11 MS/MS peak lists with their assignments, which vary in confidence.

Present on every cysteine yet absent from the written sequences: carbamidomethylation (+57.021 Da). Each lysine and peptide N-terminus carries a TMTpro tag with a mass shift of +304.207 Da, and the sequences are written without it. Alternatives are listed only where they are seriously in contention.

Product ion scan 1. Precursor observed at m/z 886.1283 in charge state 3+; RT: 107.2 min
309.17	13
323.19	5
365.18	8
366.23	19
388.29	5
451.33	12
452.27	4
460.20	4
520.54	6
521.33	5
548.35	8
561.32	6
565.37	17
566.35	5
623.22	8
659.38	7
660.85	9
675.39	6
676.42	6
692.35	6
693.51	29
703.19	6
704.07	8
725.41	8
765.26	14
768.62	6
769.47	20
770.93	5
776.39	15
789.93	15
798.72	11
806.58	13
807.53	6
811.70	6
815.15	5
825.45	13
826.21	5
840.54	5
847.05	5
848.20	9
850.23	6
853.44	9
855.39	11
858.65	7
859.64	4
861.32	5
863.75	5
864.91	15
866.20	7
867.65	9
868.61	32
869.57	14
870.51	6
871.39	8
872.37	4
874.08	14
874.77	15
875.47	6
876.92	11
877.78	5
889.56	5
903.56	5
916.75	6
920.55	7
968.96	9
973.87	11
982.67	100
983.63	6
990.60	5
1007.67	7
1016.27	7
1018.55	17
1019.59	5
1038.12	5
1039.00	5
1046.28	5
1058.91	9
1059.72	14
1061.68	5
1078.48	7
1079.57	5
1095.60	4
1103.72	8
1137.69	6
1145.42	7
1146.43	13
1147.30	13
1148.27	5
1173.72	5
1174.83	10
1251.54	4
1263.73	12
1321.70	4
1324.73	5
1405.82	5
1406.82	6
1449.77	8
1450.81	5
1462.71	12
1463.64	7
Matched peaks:
b17^2+ 982.67
b15^2+ 868.61
y3 693.51
y2 565.37
b7 1018.55
b13^2+ 789.93
b5 or y12^2+ 776.39
y4 806.58
b14^2+ 825.45
b10 1263.73
y1 451.33
b11^2+ 660.85
b12 1449.77
b12^2+ 725.41
y6 1007.67
y5 920.55
y4 isotope 807.53
y3-H2O 675.39
y3-NH3 676.42
b12 isotope 1450.81
b6 889.56
y5-NH3 903.56
y2 isotope 566.35
b7 isotope 1019.59
y1 isotope 452.27
Peptide: AGN(deam)DLIESSAGEEASNLQNK 0.90
Calculated mass: 2655.3485 Da | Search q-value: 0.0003 | Organism: Homo sapiens

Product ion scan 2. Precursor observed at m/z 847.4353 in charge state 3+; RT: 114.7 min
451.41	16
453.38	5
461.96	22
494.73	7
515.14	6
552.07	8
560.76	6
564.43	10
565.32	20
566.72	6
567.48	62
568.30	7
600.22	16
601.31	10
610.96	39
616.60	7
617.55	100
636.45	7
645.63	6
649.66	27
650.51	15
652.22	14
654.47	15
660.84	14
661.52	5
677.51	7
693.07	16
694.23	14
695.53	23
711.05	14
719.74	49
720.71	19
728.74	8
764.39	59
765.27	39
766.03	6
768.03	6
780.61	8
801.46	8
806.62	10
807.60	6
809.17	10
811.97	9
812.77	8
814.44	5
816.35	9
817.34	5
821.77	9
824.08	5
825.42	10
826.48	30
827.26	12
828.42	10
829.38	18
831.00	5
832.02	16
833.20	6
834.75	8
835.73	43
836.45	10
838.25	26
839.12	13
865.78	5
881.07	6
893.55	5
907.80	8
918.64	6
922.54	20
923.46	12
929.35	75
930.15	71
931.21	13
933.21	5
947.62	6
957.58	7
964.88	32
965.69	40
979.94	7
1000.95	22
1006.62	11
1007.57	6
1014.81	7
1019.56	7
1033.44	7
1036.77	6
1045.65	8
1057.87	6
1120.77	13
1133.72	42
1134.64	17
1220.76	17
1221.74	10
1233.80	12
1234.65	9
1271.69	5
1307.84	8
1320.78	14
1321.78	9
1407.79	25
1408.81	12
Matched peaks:
b9^2+ 617.55
y7^2+ 567.48
y7 1133.72
y8^2+ 610.96
b11 1407.79
b11-H2O^2+ 695.53
y5^2+ 461.96
y2 565.32
y5 922.54
y7 isotope 1134.64
y8 1220.76
y1 451.41
y9^2+ 654.47
b10 1320.78
y10^2+ 711.05
b10^2+ 660.84
b8 1120.77
b9 1233.80
y5 isotope 923.46
b11 isotope 1408.81
b7 1006.62
y4 825.42
b5 806.62
y8 isotope 1221.74
b9 isotope 1234.65
b10 isotope 1321.78
b17^2+ 1045.65
y9 1307.84
y3-NH3 677.51
y6-NH3 1019.56
y11^2+ 768.03
b7 isotope 1007.57
b6 893.55
Peptide: N(deam)GNTNSLNLSSPNPMENK 0.70; alternatively NGNTN(deam)SLNLSSPNPMENK 0.15; alternatively NGN(deam)TNSLNLSSPNPMENK 0.10
The fragments leave the site open.
Organism: Homo sapiens

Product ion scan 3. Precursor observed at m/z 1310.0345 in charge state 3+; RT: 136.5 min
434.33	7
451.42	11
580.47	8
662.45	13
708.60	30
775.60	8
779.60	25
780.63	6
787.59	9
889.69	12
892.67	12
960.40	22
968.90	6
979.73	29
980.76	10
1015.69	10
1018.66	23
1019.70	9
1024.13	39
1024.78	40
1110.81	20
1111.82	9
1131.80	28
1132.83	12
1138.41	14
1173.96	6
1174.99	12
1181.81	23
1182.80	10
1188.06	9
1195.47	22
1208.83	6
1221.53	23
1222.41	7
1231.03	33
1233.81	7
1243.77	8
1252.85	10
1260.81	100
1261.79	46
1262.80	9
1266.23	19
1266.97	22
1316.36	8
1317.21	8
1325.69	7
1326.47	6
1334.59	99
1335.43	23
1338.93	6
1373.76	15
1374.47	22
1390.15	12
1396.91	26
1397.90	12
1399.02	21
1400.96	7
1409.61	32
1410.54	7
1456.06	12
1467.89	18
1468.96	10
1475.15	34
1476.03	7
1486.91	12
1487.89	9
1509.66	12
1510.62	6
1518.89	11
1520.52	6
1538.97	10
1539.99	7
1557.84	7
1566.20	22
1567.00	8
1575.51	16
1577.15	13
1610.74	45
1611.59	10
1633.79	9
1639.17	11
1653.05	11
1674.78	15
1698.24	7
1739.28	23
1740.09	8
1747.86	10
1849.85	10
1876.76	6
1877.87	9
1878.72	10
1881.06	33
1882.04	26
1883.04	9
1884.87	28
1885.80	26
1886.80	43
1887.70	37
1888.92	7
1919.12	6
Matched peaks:
b8 1260.81
y21^2+ 1334.59
b8 isotope 1261.79
b25^2+ 1610.74
b12^2+ 1024.13
b22^2+ 1475.15
b16^2+ 1231.03
b21^2+ 1409.61
y4 708.60
y7 979.73
b7 1131.80
y12 1396.91
y5 779.60
b6 1018.66
y9 1181.81
b11^2+ 960.40
b20^2+ 1374.47
b17^2+ 1266.97
y8 1110.81
y13 1467.89
b24^2+ 1575.51
b14^2+ 1138.41
b3 662.45
y12 isotope 1397.90
y23^2+ 1456.06
b10 1486.91
b5 889.69
b7 isotope 1132.83
y6 892.67
y1 451.42
b23^2+ 1518.89
y14 1538.97
y7 isotope 980.76
y9 isotope 1182.80
y10 1252.85
y13 isotope 1468.96
b6 isotope 1019.70
b10 isotope 1487.89
y8 isotope 1111.82
b4 775.60
y2 580.47
b8-NH3 1243.77
b21-H2O^2+ 1400.96
y14 isotope 1539.99
b1 434.33
y24^2+ 1520.52
y5 isotope 780.63
b11 1919.12
b19^2+ 1338.93
Peptide: EVELNELEPEKQPMN(deam)AASGAAMSLAGAEK 0.65; alternatively EVELNELEPEKQ(deam)PMNAASGAAMSLAGAEK 0.30
The fragments leave the site open.
Organism: Homo sapiens

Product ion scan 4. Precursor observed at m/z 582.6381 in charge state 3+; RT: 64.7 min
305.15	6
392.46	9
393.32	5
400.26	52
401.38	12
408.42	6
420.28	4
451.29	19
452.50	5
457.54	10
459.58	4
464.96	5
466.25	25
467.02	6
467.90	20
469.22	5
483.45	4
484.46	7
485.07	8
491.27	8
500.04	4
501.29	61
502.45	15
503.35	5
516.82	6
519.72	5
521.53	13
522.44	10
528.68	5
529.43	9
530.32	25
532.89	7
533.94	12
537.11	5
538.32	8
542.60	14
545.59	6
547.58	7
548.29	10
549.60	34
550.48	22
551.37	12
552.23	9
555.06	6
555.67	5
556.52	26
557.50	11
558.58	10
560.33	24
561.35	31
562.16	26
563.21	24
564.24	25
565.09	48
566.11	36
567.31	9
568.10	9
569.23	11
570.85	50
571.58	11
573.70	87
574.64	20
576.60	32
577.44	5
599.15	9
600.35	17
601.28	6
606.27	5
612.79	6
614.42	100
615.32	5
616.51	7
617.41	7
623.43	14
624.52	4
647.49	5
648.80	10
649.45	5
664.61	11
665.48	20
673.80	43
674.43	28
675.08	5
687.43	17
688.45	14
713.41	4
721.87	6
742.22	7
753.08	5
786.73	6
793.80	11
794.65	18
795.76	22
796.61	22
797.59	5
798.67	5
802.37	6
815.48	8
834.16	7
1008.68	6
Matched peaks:
b9-H2O^2+ 614.42
b8^2+ 573.70
y4 501.29
y3 400.26
y10^2+ or b8-H2O^2+ 565.09
b10^2+ 673.80
p-H2O^3+ 576.60
b6^2+ 466.25
y5 600.35
y6 687.43
y4 isotope 502.45
b9^2+ 623.43
y3 isotope 401.38
y7 815.48
y5 isotope 601.28
b5 802.37
Peptide: SPQANEQSVTPQR 0.99
Calculated mass: 1744.9029 Da | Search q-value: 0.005 | Organism: Homo sapiens | Termini: one end was not made by the enzyme

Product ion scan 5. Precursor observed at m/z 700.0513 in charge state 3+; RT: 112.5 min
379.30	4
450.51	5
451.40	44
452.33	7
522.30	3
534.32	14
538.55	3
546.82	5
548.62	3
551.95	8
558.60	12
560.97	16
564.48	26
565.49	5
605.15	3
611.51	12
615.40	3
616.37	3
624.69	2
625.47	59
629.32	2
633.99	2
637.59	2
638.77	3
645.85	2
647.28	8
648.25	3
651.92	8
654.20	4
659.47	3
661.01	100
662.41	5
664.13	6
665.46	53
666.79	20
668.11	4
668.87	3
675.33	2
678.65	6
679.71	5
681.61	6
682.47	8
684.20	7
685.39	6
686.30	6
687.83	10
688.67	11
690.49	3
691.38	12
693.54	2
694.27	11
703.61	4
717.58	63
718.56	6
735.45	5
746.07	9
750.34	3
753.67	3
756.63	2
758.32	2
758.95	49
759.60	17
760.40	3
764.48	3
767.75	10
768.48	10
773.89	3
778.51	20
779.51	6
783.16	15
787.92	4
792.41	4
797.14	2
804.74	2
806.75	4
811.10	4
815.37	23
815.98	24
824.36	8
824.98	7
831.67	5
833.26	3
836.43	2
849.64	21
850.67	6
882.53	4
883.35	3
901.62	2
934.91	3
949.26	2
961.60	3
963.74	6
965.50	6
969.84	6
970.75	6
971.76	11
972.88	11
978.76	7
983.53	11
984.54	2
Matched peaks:
b10^2+ 661.01
b11^2+ 717.58
b9^2+ 625.47
y3 665.46
b12-H2O^2+ 758.95
y1 451.40
y2 564.48
y5 849.64
y4 778.51
b8^2+ or y12^3+ 560.97
y11^2+ 783.16
b3 534.32
y7^2+ 558.60
p-H2O^3+ 694.27
b7 983.53
y9^2+ 682.47
b8-H2O^2+ 551.95
b10-H2O^2+ 651.92
y1 isotope 452.33
y6 978.76
y5 isotope 850.67
y4 isotope 779.51
y2 isotope 565.49
b5 735.45
b6 882.53
b6 isotope 883.35
b7 isotope 984.54
Peptide: GGN(deam)NSFTHEALTLK 0.95
Calculated mass: 2097.1352 Da | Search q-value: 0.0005 | Organism: Homo sapiens

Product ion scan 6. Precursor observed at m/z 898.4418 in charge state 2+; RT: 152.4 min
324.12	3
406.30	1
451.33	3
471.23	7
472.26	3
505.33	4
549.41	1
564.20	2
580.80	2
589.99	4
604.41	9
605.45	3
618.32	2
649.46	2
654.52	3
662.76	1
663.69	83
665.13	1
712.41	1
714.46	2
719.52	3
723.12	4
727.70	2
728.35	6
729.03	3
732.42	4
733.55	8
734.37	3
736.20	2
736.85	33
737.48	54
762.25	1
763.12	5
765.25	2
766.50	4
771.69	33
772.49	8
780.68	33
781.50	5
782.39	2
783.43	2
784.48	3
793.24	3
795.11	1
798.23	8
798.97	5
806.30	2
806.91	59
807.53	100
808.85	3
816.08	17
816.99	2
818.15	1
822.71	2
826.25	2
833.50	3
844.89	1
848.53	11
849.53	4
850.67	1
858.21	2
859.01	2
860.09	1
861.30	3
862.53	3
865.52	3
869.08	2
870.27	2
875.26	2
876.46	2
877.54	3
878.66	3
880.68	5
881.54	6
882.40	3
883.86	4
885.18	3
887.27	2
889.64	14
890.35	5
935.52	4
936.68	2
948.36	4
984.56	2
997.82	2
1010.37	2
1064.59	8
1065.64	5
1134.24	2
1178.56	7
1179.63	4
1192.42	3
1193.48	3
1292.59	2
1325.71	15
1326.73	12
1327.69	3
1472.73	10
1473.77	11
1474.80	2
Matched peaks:
b9 1325.71
p-H2O^2+ 889.64
b9 isotope 1326.73
b5 848.53
b10 isotope 1473.77
b10 1472.73
b3 604.41
b7 1064.59
b8 1178.56
y4 471.23
b7 isotope 1065.64
y6 732.42
b8 isotope 1179.63
b5 isotope 849.53
y8 948.36
b6 935.52
b2 505.33
b3 isotope 605.45
y3 324.12
b4 719.52
y4 isotope 472.26
y10 1192.42
y7 861.30
y5 618.32
b6 isotope 936.68
Peptide: TVVDESENFFSAF 0.90
Calculated mass: 1794.8637 Da | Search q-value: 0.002 | Organism: Homo sapiens | Termini: one end was not made by the enzyme

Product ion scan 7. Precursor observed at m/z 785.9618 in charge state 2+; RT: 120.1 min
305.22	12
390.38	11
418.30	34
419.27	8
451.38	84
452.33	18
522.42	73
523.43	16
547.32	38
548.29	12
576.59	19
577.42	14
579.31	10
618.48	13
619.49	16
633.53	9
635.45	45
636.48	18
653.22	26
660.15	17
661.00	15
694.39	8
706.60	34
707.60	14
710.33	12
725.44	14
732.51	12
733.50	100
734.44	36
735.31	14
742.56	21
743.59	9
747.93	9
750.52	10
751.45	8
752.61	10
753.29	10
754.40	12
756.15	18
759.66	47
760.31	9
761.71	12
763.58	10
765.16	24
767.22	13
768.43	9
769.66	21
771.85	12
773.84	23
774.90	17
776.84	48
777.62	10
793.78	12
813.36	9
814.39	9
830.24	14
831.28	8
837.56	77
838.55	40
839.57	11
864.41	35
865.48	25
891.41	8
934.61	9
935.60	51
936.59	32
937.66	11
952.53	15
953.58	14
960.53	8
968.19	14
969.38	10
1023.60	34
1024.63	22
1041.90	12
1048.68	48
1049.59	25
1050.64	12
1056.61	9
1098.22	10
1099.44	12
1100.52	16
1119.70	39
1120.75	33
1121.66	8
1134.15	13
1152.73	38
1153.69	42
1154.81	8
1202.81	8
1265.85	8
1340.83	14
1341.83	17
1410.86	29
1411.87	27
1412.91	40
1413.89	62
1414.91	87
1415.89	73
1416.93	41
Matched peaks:
b4 733.50
y1 451.38
y5 837.56
y2 522.42
b6 935.60
b7 1048.68
p-H2O^2+ 776.84
y3 635.45
y5 isotope 838.55
b8 1119.70
b2 547.32
y8 1152.73
b4 isotope 734.44
b5 864.41
y4 706.60
b1 418.30
y7 1023.60
b8 isotope 1120.75
b6 isotope 936.59
b7 isotope 1049.59
y7 isotope 1024.63
y1 isotope 452.33
y3 isotope 636.48
y2 isotope 523.43
y6 952.53
y4 isotope 707.60
b3 618.48
b2 isotope 548.29
a1 390.38
y6-H2O 934.61
Peptide: LEADMALAK via the M+1 peak 0.99
Calculated mass: 1568.9093 Da | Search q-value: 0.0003 | Organism: Homo sapiens

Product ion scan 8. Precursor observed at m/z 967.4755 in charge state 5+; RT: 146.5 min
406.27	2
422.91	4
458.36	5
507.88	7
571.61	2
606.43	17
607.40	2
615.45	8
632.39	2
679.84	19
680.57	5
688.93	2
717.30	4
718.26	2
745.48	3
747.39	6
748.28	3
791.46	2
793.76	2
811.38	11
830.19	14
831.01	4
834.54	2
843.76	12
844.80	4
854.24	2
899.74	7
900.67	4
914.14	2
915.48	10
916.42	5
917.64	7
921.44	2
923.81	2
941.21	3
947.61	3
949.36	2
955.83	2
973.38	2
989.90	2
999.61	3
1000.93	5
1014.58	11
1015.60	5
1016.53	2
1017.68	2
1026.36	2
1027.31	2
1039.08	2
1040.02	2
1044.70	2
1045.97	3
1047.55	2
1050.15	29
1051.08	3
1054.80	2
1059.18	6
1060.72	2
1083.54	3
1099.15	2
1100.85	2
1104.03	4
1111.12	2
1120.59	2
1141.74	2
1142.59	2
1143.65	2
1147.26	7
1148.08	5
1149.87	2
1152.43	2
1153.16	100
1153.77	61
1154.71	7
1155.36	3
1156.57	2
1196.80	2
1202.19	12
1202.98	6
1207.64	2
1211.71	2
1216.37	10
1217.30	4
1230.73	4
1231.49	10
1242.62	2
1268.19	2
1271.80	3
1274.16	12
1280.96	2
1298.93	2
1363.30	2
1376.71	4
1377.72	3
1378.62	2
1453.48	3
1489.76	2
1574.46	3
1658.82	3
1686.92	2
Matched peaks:
y26^3+ 1153.16
y23^3+ 1050.15
y13^2+ 830.19
b13^2+ 843.76
b7 1014.58
y6-NH3 811.38
y7 or b6 915.48
y17^2+ 1216.37
b4 747.39
b7 isotope 1015.60
b10 1376.71
y23^2+ 1574.46
b4 isotope 748.28
y13 1658.82
b10 isotope 1377.72
b3 632.39
Peptide: TPEDPAVQSFPLVPCDTDQPQDKPPDWFTSYLETFR via the M+1 peak 0.30; alternatively TPEDPAVQSFPLVPCDTDQ(deam)PQDKPPDWFTSYLETFR 0.30; alternatively TPEDPAVQSFPLVPCDTDQPQ(deam)DKPPDWFTSYLETFR 0.10; alternatively TPEDPAVQ(deam)SFPLVPCDTDQPQDKPPDWFTSYLETFR 0.10

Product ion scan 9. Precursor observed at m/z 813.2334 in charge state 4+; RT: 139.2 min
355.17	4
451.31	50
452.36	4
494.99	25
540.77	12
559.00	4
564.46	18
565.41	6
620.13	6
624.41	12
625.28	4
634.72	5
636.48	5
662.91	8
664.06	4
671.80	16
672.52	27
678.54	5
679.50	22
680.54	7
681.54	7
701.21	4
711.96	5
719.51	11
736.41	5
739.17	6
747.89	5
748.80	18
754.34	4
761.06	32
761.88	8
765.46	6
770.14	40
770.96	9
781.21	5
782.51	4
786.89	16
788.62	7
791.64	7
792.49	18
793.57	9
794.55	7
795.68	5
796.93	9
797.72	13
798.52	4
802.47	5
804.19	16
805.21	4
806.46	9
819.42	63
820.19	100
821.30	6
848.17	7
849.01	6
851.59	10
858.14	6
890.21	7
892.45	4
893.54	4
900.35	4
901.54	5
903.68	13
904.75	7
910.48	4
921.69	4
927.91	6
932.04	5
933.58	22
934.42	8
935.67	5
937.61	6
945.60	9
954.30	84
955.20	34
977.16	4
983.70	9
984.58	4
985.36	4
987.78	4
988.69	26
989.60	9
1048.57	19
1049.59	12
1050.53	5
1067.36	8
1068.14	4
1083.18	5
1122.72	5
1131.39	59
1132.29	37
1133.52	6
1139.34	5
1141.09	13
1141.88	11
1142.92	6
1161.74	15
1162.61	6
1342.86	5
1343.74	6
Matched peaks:
b17^2+ 954.30
b14^2+ 819.42
b20^2+ 1131.39
y1 451.31
b13^2+ 770.14
b13-H2O^2+ 761.06
y6 988.69
y6^2+ 494.99
y3 679.50
y2 564.46
y4 792.49
b16^2+ 903.68
b12^2+ 719.51
y12^2+ 806.46
y4 isotope 793.57
y6 isotope 989.60
b19^2+ 1067.36
y3 isotope 680.54
y2 isotope 565.41
y9 1342.86
y1 isotope 452.36
Peptide: GVAGALRPLVQATVPATPEQPVLDLK via the M+1 peak 0.80

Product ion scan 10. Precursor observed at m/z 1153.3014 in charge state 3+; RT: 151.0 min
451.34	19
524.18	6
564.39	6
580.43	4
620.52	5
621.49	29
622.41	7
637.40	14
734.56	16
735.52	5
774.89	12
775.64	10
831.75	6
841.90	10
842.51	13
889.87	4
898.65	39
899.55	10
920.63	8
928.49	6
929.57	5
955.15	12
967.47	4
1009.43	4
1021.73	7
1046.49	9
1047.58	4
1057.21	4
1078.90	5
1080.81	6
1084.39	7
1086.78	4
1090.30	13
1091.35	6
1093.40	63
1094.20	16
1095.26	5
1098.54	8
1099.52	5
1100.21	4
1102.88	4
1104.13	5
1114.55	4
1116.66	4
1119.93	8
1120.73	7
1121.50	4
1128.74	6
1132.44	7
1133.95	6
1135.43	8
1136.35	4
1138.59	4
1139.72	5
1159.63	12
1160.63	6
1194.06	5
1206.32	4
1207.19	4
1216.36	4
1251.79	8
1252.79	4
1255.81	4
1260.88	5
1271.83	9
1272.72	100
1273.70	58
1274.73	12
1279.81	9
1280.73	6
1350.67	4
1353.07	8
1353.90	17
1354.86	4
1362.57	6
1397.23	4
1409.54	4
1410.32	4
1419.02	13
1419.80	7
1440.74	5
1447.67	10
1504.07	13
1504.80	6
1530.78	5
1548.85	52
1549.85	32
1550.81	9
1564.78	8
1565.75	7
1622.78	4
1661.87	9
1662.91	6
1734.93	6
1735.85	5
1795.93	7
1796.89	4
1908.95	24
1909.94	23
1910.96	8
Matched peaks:
b9 1272.72
y17^2+ 1093.40
b9 isotope 1273.70
y11 1548.85
b14^2+ 898.65
y11 isotope 1549.85
y3 621.49
b15 1908.95
b15 isotope 1909.94
y1 451.34
y4 734.56
b5 842.51
b25^2+ 1504.07
b23^2+ 1419.02
b15^2+ 955.15
b8 1159.63
y11^2+ 774.89
b24^2+ 1447.67
b13^2+ 841.90
y8 1279.81
b7 1046.49
y12 1661.87
y5 920.63
y3 isotope 622.41
b14 1795.93
y6 1021.73
y2 564.39
y12 isotope 1662.91
y8 isotope 1280.73
b8 isotope 1160.63
b11 1440.74
y4 isotope 735.52
y19^2+ 1206.32
b14 isotope 1796.89
b7 isotope 1047.58
Peptide: DTGTYGFLLPANQIIPTAEETWLGLK via the M+1 peak 0.40; alternatively DTGTYGFLLPAN(deam)QIIPTAEETWLGLK 0.25; alternatively DTGTYGFLLPANQ(deam)IIPTAEETWLGLK 0.10

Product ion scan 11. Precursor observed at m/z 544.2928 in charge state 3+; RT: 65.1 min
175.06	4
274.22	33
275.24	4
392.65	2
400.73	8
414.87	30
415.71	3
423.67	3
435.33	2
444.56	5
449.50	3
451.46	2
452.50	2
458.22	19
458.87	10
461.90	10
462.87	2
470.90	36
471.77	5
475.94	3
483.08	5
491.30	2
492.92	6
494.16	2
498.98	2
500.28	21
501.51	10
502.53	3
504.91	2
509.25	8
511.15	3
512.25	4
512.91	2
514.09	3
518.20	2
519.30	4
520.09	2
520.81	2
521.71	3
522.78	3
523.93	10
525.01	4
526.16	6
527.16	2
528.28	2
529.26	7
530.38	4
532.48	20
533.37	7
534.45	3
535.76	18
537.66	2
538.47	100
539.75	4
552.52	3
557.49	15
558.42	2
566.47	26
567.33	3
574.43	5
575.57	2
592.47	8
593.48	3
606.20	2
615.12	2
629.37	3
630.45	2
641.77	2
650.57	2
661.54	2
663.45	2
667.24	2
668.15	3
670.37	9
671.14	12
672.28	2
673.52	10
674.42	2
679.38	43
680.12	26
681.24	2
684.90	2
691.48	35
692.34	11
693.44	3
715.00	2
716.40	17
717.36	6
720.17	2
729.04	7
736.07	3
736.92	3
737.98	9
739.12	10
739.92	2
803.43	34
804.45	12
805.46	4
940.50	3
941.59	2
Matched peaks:
p-H2O^3+ 538.47
b10^2+ 679.38
y8^2+ 470.90
b4 691.48
y7 803.43
y2 274.22
b5^2+ 414.87
b8^2+ 566.47
y4 500.28
b6^2+ 458.22
y6 716.40
b8-H2O^2+ 557.49
y7 isotope 804.45
b4 isotope 692.34
b4-H2O 673.52
y8-H2O^2+ 461.90
b10-H2O^2+ 670.37
b3 592.47
y6 isotope 717.36
b3-H2O 574.43
y1 175.06
y5 629.37
y8 940.50
b3 isotope 593.48
b4-H2O isotope 674.42
b3-H2O isotope 575.57
y8 isotope 941.59
Peptide: SVTVHSSEPEVR 0.99
Calculated mass: 1629.8647 Da | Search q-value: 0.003 | Organism: Homo sapiens | Termini: one end was not made by the enzyme

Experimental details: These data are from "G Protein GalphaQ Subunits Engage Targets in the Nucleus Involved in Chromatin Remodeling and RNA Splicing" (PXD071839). This sample is of Homo sapiens origin. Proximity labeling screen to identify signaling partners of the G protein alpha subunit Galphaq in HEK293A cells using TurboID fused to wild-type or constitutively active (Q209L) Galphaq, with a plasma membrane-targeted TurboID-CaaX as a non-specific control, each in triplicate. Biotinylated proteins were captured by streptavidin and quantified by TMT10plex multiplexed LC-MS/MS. Sample details: strain: HEK293A; material: cells; extract: streptavidin pulldown of biotinylated proteins; multiplexed conditions: Galphaq(Q209L)-TurboID, Galphaq(wild type)-TurboID, TurboID-CaaX control. Cleaved with trypsin. Spectra were acquired by CID fragmentation; the instrument was Orbitrap Fusion. Fragment m/z values are accurate only to about 0.5.